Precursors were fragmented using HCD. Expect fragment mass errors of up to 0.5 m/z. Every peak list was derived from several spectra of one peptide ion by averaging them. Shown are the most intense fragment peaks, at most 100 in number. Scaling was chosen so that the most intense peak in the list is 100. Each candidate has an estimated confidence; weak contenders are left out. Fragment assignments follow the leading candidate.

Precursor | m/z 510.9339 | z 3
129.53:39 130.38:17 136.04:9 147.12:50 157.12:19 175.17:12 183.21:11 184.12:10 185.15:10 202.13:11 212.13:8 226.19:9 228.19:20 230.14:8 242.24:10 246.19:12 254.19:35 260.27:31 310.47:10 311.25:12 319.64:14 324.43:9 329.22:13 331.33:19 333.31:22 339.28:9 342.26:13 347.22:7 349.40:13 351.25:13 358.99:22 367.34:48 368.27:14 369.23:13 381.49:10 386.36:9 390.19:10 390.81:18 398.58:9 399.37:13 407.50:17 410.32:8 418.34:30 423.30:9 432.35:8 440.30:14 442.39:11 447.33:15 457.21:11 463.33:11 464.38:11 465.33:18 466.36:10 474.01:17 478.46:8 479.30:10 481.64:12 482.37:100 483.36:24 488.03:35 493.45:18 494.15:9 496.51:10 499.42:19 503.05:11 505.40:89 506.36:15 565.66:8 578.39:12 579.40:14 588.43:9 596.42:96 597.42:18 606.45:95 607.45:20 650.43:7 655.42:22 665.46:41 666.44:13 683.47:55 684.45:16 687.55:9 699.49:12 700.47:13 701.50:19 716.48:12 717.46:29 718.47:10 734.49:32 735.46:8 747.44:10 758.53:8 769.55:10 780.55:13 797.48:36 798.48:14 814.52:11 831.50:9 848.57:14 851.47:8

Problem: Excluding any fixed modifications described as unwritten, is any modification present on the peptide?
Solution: No reportable modification.

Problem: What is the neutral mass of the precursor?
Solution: The m/z less the proton mass (1.00728), all multiplied by 3, is 1529.780 Da.

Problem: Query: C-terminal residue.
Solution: It is lysine (K).

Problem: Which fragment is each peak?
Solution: {"y1 +K": 147.12, "y2 +L": 260.27, "y3 +A": 331.33, "y4 +S": 418.34, "y5 +S": 505.40, "y6 +T": 606.45, "y7 +Q": 734.49, "y8 +N": 848.57, "b2 +RP": 254.19, "b3 +L": 367.34, "b4 +D": 482.37, "b5 +N": 596.42, "b6 +S": 683.47, "b7 +N": 797.48, "b7(2+)": 399.37, "b8(2+) +Q": 463.33, "y6-H2O": 588.43, "b4-NH3": 465.33, "b5-H2O": 578.39, "b5-NH3": 579.40, "b6-H2O": 665.46, "b3 13C": 368.27, "b4 13C": 483.36, "y5 13C": 506.36, "b5 13C": 597.42, "y6 13C": 607.45, "b6 13C": 684.45, "y7 13C": 735.46, "b7 13C": 798.48}

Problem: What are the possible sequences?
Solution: RPLDNSNQTSSALK (0.99)

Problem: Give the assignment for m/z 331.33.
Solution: mz=331.33; ion=y3; description=the last 3 residues (ALK), charge 1+

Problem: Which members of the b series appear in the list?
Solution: b2, b3, b4, b5, b6, b7 and b8.